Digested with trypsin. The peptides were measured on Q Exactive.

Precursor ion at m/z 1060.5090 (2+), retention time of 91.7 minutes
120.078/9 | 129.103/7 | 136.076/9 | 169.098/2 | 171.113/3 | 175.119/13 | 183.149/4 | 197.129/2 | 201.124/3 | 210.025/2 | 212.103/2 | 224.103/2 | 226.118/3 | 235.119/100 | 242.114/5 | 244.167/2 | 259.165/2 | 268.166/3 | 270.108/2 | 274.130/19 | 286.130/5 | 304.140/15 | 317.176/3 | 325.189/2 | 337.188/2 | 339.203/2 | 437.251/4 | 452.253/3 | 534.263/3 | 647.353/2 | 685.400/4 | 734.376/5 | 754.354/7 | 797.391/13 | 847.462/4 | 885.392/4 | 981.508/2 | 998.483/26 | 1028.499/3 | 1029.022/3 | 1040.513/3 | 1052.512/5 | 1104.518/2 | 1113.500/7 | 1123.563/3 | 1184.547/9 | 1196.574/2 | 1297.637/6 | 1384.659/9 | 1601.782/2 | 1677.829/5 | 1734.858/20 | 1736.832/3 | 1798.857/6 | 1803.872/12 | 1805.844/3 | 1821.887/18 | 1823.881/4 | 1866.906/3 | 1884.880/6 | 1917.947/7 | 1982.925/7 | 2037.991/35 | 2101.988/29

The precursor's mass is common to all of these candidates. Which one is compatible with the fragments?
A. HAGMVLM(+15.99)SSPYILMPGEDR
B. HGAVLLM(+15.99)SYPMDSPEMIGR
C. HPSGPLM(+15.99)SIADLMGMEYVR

Which one? C, HPSGPLM(+15.99)SIADLMGMEYVR.

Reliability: confident, 99%
What each peak is: y1 at 175.119, y3 at 437.251, y6 at 754.354, y7 at 885.392, y8 at 998.483, y9 at 1113.500, y10 at 1184.547, y11 at 1297.637, y12 at 1384.659, y16 at 1798.857, y18 at 1982.925, b2 at 235.119, y15-64 at 1677.829, y16-64 at 1734.858, y17-64 at 1821.887, b3-18 at 304.140, b11-18 at 1104.518, precursor-64^2+ at 1028.499, int. SI at 201.124, int. PSG-18 at 224.103, int. PSG at 242.114, int. GPL at 268.166, int. PSGPL at 452.253, immonium Y at 136.076